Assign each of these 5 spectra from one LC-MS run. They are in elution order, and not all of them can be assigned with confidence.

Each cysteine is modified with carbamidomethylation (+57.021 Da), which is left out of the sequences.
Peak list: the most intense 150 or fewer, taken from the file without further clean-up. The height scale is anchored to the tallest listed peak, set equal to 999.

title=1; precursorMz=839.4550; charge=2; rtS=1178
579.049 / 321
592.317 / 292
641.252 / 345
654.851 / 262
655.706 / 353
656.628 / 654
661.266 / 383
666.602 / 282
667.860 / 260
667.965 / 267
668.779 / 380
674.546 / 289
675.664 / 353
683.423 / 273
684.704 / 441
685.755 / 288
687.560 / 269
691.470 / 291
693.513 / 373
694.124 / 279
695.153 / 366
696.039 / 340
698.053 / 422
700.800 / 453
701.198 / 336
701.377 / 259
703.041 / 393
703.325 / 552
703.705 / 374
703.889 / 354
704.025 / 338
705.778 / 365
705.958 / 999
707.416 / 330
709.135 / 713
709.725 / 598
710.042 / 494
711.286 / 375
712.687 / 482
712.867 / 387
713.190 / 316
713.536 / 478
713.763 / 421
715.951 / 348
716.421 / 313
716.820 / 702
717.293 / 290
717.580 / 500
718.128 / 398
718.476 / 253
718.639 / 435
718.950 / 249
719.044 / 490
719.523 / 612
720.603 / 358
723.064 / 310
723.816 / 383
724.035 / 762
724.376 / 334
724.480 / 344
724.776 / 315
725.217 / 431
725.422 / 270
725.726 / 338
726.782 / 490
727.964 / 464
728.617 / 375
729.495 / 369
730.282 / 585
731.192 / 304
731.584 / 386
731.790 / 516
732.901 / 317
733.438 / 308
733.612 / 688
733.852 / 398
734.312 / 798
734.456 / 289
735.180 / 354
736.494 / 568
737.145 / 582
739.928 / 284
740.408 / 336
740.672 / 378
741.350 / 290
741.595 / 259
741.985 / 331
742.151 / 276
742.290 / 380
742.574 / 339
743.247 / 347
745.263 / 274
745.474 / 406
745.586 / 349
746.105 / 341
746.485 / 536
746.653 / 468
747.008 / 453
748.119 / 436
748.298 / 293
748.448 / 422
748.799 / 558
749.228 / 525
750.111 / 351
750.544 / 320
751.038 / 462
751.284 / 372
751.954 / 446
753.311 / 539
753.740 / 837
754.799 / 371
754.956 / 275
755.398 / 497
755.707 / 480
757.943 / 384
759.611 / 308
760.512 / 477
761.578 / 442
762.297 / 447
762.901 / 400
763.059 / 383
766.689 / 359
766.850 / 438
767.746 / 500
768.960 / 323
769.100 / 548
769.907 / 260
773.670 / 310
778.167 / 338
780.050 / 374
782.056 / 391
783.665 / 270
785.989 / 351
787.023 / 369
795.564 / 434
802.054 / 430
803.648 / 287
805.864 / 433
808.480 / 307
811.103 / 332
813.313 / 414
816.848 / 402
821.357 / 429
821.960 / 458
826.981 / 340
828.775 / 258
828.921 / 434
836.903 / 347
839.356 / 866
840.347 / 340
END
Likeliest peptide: unknown

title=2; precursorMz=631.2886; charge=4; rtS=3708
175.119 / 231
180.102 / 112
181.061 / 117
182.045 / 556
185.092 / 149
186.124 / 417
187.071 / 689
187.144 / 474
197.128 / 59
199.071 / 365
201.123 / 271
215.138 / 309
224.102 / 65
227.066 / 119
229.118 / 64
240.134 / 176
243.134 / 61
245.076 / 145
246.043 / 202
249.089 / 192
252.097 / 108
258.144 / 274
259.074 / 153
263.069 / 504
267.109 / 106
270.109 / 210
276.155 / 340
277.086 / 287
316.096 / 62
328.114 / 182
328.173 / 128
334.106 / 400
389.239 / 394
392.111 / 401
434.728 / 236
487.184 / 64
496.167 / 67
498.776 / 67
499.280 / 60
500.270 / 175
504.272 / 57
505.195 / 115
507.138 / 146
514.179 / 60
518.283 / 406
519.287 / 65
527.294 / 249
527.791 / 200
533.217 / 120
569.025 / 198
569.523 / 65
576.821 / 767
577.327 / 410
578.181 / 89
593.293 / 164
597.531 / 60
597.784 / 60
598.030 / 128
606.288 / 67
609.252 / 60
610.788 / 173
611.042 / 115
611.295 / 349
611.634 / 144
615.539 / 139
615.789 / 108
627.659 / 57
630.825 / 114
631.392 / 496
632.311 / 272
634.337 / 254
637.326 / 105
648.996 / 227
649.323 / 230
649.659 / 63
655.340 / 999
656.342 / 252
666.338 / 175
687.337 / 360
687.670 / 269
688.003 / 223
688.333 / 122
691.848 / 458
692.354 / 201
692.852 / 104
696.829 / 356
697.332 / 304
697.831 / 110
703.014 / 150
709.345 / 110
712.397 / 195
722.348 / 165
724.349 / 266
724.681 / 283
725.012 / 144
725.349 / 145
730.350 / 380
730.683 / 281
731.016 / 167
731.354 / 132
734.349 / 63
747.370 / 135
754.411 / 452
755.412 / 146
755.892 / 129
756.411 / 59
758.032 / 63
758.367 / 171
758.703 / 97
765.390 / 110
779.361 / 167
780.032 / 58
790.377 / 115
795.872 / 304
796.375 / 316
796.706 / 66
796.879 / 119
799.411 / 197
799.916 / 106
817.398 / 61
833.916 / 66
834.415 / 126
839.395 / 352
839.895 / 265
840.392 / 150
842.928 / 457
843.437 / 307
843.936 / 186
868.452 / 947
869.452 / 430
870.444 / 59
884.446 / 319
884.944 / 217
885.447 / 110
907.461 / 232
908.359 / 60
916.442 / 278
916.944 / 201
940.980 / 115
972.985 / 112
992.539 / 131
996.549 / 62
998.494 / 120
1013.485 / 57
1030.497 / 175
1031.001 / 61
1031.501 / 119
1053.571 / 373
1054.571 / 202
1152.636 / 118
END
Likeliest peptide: ADM[Oxidation]EDLM[Oxidation]SSKDDVGKNVHELEK (prob. 99%)
Interpreted peaks:
* 655.340 = y5
* 868.452 = y7
* 576.821 = y10²⁺
* 187.071 = b2
* 263.069 = internal DM[Oxidation]
* 691.848 = y12²⁺
* 842.928 = y15²⁺
* 754.411 = y6
* 869.452 = y7 iso1
* 186.124 = internal GK
* 577.327 = y10²⁺ iso1
* 518.283 = y4
* 392.111 = internal DM[Oxidation]E
* 334.106 = b3
* 389.239 = y3
* 730.350 = y19³⁺
* 1053.571 = y9
* 687.337 = y18³⁺
* 611.295 = y16³⁺
* 276.155 = y2
* 884.446 = y16-CH4SO²⁺
* 215.138 = internal EL-CO
* 843.437 = y15²⁺ iso1
* 277.086 = internal M[Oxidation]E
* 730.683 = y19³⁺ iso1
* 916.442 = y16²⁺
* 258.144 = y2-H2O
* 201.123 = internal DL-CO
* 687.670 = y18³⁺ iso1
* 634.337 = y11²⁺
* 656.342 = y5 iso1
* 434.728 = y7²⁺
* 648.996 = y17³⁺
* 688.003 = y18³⁺ iso2
* 884.944 = y16-CH4SO²⁺ iso1
* 270.109 = b3-CH4SO
* 1054.571 = y9 iso1
* 916.944 = y16²⁺ iso1
* 692.354 = y12²⁺ iso1
* 799.411 = y14²⁺
* 249.089 = internal M[Oxidation]E-CO
* 843.936 = y15²⁺ iso2
* 500.270 = y4-H2O
* 1030.497 = y18²⁺
* 779.361 = y20³⁺
* 731.016 = y19³⁺ iso2
* 259.074 = internal M[Oxidation]E-H2O
* 755.412 = y6 iso1
* 507.138 = internal DM[Oxidation]ED
* 245.076 = internal ED
* 611.634 = y16³⁺ iso1
* 731.354 = y19³⁺ iso3
* 755.892 = y13²⁺
* 328.173 = y5²⁺
* 834.415 = y15-NH3²⁺
* 688.333 = y18³⁺ iso3
* 1031.501 = y18²⁺ iso2
* 227.066 = internal ED-H2O
* 1152.636 = y10
* 505.195 = internal M[Oxidation]EDL
* 972.985 = y17²⁺
* 885.447 = y16-CH4SO²⁺ iso2
* 799.916 = y14²⁺ iso1
* 267.109 = internal HE
* 637.326 = y5-H2O
* 692.852 = y12²⁺ iso2
* 578.181 = b5
* 498.776 = y8²⁺
* 833.916 = y15-H2O²⁺
* 519.287 = y4 iso1
* 229.118 = internal DL
* 996.549 = y8
* 316.096 = b3-H2O
* 1031.001 = y18²⁺ iso1
* 243.134 = internal EL
* 514.179 = b5-CH4SO
* 499.280 = y8²⁺ iso1
* 756.411 = y6 iso2
* 504.272 = y13³⁺

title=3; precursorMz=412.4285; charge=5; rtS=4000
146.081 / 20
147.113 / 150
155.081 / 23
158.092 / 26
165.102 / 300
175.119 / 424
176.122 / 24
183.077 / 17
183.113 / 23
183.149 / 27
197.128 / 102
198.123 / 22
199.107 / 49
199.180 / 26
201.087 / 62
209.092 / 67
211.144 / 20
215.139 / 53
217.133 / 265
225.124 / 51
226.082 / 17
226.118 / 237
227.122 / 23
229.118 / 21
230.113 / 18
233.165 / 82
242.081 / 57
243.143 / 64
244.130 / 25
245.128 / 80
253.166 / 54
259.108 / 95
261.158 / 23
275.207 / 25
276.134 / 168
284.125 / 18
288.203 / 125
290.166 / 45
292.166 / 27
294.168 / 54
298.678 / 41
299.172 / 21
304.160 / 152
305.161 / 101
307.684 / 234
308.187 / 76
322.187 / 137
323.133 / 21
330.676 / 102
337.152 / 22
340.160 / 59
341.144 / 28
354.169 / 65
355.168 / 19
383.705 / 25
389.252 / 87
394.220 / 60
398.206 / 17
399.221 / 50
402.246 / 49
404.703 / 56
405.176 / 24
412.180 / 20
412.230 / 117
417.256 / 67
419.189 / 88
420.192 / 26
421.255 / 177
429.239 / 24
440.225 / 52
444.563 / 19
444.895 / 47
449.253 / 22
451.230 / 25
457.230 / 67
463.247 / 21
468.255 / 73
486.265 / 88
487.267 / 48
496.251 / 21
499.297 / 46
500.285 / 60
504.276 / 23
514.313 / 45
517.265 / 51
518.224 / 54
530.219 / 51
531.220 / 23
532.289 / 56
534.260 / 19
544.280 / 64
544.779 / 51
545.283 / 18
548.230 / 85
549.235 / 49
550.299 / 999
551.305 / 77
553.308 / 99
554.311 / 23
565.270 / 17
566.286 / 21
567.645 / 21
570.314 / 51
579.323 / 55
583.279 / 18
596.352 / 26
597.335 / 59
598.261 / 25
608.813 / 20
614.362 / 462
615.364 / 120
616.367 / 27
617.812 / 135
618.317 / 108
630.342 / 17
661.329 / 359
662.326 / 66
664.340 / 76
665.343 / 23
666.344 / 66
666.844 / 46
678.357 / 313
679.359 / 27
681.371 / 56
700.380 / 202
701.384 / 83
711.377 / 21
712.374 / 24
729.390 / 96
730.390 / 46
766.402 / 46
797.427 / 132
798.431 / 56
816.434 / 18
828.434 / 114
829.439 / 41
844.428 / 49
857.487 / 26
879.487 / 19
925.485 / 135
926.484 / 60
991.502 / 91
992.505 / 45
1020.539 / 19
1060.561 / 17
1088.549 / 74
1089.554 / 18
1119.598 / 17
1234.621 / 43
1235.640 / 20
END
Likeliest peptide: IPFIRPADQYKDPQNKK (prob. 90%)
Interpreted peaks:
* 614.362 = y5
* 307.684 = y5²⁺
* 147.113 = y1
* 615.364 = y5 iso1
* 729.390 = y6
* 389.252 = y3
* 308.187 = y5²⁺ iso1
* 500.285 = y4-NH3
* 597.335 = y5-NH3
* 730.390 = y6 iso1
* 499.297 = y4-H2O
* 616.367 = y5 iso2
* 183.149 = a2
* 857.487 = y7
* 275.207 = y2
* 567.645 = y14³⁺
* 711.377 = y6-H2O
* 299.172 = y5-NH3²⁺
* 211.144 = b2
* 1020.539 = y8

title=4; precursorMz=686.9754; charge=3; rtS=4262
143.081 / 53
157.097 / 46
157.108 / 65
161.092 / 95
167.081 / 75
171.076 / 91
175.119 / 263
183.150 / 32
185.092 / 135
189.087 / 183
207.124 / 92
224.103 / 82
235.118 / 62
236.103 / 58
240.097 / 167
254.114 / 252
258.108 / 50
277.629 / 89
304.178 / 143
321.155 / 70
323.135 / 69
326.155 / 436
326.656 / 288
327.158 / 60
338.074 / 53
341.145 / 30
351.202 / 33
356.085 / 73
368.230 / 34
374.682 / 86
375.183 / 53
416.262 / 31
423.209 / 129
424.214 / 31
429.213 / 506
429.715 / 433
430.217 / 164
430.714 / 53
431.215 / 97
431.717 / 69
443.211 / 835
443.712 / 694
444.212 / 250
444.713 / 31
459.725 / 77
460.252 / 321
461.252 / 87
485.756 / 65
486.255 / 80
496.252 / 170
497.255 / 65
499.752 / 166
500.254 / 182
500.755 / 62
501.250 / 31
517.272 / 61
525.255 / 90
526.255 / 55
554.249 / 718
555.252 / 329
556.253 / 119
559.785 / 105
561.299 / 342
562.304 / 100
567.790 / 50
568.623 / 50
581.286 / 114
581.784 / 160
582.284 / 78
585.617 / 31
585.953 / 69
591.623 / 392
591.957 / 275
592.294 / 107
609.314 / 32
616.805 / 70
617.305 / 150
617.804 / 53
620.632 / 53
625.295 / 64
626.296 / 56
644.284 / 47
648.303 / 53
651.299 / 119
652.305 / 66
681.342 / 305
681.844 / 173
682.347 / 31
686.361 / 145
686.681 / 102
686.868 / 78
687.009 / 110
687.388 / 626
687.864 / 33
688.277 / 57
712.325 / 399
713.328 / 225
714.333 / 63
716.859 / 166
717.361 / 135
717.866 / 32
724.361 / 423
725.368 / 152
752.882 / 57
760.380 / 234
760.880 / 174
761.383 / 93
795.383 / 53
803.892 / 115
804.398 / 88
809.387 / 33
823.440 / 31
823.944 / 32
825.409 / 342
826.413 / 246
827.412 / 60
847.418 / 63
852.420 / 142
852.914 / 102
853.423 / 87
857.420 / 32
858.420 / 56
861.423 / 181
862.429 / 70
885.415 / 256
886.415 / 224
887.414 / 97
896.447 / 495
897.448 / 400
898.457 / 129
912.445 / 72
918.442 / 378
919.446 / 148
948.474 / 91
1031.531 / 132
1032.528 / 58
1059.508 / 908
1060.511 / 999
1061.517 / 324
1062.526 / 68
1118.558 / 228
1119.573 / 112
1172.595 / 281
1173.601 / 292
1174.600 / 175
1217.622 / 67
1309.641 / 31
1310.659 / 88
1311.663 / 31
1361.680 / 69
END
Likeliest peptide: no confident match
A peptide near this m/z would explain some peaks: RHEMPPHIYAISESAYR, charge 3, m/z 686.34; its peaks: y1 175.119, b3 423.209, y4 496.252, b4 554.249, y5 625.295, b5 651.299, y6 712.325, y7 825.409, b7 885.415, y8 896.447, y9 1059.508, y10 1172.595

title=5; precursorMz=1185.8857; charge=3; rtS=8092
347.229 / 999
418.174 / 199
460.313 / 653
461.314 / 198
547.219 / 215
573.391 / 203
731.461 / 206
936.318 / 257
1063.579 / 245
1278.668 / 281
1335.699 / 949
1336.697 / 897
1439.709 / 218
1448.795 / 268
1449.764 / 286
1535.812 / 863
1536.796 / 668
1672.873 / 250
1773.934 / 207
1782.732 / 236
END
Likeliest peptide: KECENCDCLQGFQLTHSLGGGTGSGMGTLLISK (prob. 90%)
Interpreted peaks:
* 347.229 = y3
* 1335.699 = y15
* 1336.697 = y15 iso1
* 1535.812 = y17
* 460.313 = y4
* 1278.668 = y14
* 1448.795 = y16
* 936.318 = b7
* 1672.873 = y18
* 1063.579 = y11
* 1782.732 = b14
* 1439.709 = y28-NH3²⁺
* 547.219 = b4
* 1773.934 = y19
* 731.461 = y7
* 573.391 = y5
* 418.174 = b3
* 461.314 = y4 iso1

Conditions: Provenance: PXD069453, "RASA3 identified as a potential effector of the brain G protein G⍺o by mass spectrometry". Species sampled: Mus musculus. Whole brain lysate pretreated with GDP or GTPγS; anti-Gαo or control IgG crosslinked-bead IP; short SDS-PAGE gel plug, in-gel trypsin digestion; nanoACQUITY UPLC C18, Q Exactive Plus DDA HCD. Sample details: material: whole brain lysate immunoprecipitate; treatment: control IgG IP; extract: gel plug in-gel tryptic digest. Cleaved with trypsin. Acquired on Q Exactive Plus.